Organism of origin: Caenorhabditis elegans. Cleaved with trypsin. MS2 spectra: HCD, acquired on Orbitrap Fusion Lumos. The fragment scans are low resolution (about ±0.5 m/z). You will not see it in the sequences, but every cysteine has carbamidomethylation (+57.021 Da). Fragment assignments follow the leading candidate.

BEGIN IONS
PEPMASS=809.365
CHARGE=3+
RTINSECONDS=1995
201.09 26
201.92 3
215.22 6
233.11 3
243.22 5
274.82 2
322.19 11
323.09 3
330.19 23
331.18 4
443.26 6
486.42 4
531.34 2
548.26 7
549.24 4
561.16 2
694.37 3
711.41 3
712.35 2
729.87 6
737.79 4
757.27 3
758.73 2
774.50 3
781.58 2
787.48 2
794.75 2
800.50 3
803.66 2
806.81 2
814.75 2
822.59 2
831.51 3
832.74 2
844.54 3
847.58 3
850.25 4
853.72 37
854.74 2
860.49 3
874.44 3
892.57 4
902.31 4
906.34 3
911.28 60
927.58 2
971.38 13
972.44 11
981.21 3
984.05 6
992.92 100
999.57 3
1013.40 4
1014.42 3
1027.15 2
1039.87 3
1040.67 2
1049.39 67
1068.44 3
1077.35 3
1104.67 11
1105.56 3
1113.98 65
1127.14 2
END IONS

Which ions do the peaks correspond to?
[(322.19, "y2"), (548.26, "y4"), (711.41, "y5"), (874.44, "y6"), (971.38, "y7"), (729.87, "y11++"), (853.72, "y13++"), (911.28, "y14++"), (992.92, "y15++"), (1049.39, "y16++"), (1113.98, "y17++"), (201.09, "b2"), (330.19, "b3"), (443.26, "b4"), (1104.67, "y17-H2O++")]

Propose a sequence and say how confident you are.
SLELYDSCARMEPYYPEFR
Estimated probability: 99%

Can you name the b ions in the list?
b2, b3 and b4.

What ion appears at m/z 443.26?
You are looking at b4 at m/z 443.26, which corresponds to the first 4 residues (SLEL), charge 1+.

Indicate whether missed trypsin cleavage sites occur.
1, namely after R10.

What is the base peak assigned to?
You are looking at y15++ at m/z 992.92, which corresponds to the last 15 residues (YDSCARMEPYYPEFR), charge 2+.